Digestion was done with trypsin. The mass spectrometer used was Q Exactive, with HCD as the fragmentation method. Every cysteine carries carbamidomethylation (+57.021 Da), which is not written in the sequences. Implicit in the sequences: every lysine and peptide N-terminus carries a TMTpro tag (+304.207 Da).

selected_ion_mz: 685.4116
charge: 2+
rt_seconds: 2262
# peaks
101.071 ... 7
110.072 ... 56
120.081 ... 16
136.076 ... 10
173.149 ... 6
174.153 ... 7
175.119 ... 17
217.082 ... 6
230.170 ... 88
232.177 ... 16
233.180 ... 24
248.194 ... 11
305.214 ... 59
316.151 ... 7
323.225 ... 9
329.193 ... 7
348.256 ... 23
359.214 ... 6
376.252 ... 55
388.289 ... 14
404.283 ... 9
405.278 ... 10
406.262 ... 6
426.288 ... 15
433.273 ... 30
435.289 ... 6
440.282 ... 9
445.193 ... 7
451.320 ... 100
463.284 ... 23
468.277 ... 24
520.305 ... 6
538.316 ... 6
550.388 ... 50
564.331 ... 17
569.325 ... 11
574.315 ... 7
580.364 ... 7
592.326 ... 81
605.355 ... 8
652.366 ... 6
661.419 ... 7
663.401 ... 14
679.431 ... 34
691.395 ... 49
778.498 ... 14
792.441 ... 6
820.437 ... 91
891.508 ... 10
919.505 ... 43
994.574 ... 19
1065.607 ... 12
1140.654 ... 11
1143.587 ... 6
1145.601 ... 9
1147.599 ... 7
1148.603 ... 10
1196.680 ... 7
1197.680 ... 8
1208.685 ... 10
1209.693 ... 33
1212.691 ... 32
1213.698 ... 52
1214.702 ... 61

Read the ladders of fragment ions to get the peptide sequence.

A precursor at m/z 685.4116 with charge 2+ means a neutral mass of 1368.809 Da.

y ions: C-terminus first, starting mass water plus a proton (19.018):
y1 451.320: +432.302 = K(+304.21)
y2 550.388: +99.068 = V
y3 679.431: +129.043 = E
y4 778.498: +99.067 = V
y6 994.574: +216.076 = possibly D + T, or E + S (order not shown)
What remains between the final y ion and the whole peptide (MH+)? 375.24 = A with the terminal +304.21

Reading the b ions from the N-terminus, with a proton (1.007) as the start:
b1 376.252: +375.245 = A with the terminal +304.21
b2 463.284: +87.032 = S
b3 592.326: +129.042 = E
b4 691.395: +99.069 = V
b5 820.437: +129.042 = E
b6 919.505: +99.068 = V
From the last b ion to the whole peptide (MH+ - H2O): 432.30 = K(+304.21)

Answer: the peptide is ASEVEVK, with calculated mass 1368.811 Da.

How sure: firm
Assigned peaks: 451.320 [y1+], 550.388 [y2+], 679.431 [y3+], 778.498 [y4+], 994.574 [y6+], 376.252 [b1+], 463.284 [b2+], 592.326 [b3+], 691.395 [b4+], 820.437 [b5+], 919.505 [b6+], 661.419 [y3-H2O+], 574.315 [b3-H2O+], 348.256 [a1+], 435.289 [a2+], 564.331 [a3+], 663.401 [a4+], 792.441 [a5+], 891.508 [a6+], 217.082 [int. SE], 316.151 [int. SEV], 445.193 [int. SEVE], 305.214 [whole tag]